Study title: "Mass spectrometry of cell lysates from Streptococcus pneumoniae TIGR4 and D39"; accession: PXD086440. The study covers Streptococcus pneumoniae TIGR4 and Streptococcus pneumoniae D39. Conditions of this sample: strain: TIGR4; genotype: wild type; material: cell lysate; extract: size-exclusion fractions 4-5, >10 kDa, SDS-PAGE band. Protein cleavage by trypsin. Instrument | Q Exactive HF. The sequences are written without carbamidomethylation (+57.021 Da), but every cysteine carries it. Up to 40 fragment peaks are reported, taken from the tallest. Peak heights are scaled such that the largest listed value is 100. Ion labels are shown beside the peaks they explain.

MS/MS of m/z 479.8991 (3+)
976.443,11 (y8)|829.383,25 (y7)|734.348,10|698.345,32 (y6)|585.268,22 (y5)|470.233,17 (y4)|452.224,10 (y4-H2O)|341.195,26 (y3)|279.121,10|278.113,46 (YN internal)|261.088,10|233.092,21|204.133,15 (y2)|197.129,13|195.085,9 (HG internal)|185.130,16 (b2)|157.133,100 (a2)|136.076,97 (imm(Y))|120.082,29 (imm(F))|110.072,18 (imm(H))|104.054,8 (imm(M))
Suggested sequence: AIYNFMLDEHGK (almost certain, 99%)
Modified residues: none
Calculated monoisotopic mass: 1436.6758 Da
Mass error: -0.3 ppm
Intensity explained: 88%
Cleavages seen: 8 of 11
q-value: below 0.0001
Observed mass: 1436.675 Da
Order not shown by the fragments: A1-I2, Y3-N4, G11-K12